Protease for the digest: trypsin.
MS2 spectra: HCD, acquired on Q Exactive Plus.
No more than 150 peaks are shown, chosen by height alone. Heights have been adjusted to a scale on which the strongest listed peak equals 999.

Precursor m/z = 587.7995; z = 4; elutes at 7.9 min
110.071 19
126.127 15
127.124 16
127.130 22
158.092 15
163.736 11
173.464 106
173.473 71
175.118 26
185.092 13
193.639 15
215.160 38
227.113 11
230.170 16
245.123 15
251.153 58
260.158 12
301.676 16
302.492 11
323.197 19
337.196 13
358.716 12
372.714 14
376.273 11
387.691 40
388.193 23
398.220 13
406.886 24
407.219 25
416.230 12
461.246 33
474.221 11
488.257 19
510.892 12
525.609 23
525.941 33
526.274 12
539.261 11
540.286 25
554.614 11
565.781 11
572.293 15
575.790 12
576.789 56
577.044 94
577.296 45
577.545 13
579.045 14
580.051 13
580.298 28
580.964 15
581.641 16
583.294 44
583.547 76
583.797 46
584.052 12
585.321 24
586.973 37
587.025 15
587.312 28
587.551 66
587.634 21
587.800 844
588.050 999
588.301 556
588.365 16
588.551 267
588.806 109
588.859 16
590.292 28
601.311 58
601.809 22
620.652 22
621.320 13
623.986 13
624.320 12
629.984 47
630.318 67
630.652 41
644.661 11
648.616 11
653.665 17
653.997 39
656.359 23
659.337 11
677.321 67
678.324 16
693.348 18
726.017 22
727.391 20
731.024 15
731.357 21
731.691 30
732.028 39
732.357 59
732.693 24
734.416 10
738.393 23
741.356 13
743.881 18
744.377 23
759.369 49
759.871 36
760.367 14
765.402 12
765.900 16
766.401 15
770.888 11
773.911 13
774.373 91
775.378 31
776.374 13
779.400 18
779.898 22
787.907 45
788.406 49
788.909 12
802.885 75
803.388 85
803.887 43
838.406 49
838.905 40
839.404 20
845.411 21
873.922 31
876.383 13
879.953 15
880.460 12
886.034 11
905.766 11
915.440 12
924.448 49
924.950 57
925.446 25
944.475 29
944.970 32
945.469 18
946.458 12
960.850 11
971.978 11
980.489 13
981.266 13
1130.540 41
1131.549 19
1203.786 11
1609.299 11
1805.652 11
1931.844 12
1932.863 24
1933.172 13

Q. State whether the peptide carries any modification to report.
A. Yes, as follows: a TMT 6/10/11-plex tag on the N-terminus.

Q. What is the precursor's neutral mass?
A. 2347.169 Da, found by subtracting 1.00728 from the m/z and multiplying the difference by 4.

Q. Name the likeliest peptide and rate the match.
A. (tmt)-RDTAASGSSRPSTAPSEAQSR
Posterior probability: 0.99

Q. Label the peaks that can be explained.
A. tag reporter 126.127 | tag reporter 127.124 | tag reporter 127.130 | y1-NH3 158.092 | y1 175.118 | int. PS 185.092 | b1²⁺ 193.639 | cleaved tag 230.170 | y2-NH3 245.123 | b2²⁺ 251.153 | b3²⁺ 301.676 | b4²⁺ 337.196 | b5²⁺ 372.714 | y7²⁺ 387.691 | int. GSSR 388.193 | b10³⁺ 406.886 | b10³⁺ isotope 407.219 | b6²⁺ 416.230 | y4 461.246 | b8²⁺ 488.257 | b14³⁺ 525.609 | b14³⁺ isotope 525.941 | b14³⁺ 2nd isotope 526.274 | y11²⁺ 565.781 | prec-H2O⁴⁺ 583.294 | prec-NH3⁴⁺ 583.547 | prec-NH3⁴⁺ isotope 583.797 | prec-NH3⁴⁺ 2nd isotope 584.052 | b3-NH3 585.321 | prec⁴⁺ 587.800 | prec⁴⁺ isotope 588.050 | prec⁴⁺ 2nd isotope 588.301 | prec⁴⁺ 3rd isotope 588.551 | y5 590.292 | b10-NH3²⁺ 601.311 | b10-NH3²⁺ isotope 601.809 | b17³⁺ 629.984 | b17³⁺ isotope 630.318 | b17³⁺ 2nd isotope 630.652 | b18³⁺ 653.665 | b4-NH3 656.359 | y6 677.321 | y6 isotope 678.324 | b12-NH3²⁺ 693.348 | b5-NH3 727.391 | b13-NH3²⁺ 743.881 | b13-NH3²⁺ isotope 744.377 | y15²⁺ 759.369 | y15²⁺ isotope 759.871 | y15²⁺ 2nd isotope 760.367 | y7 774.373 | y7 isotope 775.378 | y7 2nd isotope 776.374 | b14-NH3²⁺ 779.400 | b14-NH3²⁺ isotope 779.898 | b14²⁺ 787.907 | b14²⁺ isotope 788.406 | b14²⁺ 2nd isotope 788.909 | y16²⁺ 802.885 | y16²⁺ isotope 803.388 | y16²⁺ 2nd isotope 803.887 | y17²⁺ 838.406 | y17²⁺ isotope 838.905 | y17²⁺ 2nd isotope 839.404 | y8 845.411 | y18²⁺ 873.922 | b16²⁺ 879.953 | b16²⁺ isotope 880.460 | y19-H2O²⁺ 915.440 | y19²⁺ 924.448 | y19²⁺ isotope 924.950 | y19²⁺ 2nd isotope 925.446 | b17²⁺ 944.475 | b17²⁺ isotope 944.970 | b17²⁺ 2nd isotope 945.469 | y9 946.458 | y11 1130.540 | y11 isotope 1131.549

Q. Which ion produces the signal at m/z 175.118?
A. That peak, m/z 175.118, is y1: the last residue (R), charge 1+.

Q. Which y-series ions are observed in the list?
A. y1, y4, y5, y6, y7, y8, y9, y11, y15, y16, y17, y18 and y19.

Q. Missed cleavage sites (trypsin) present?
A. Yes, 1: after R1.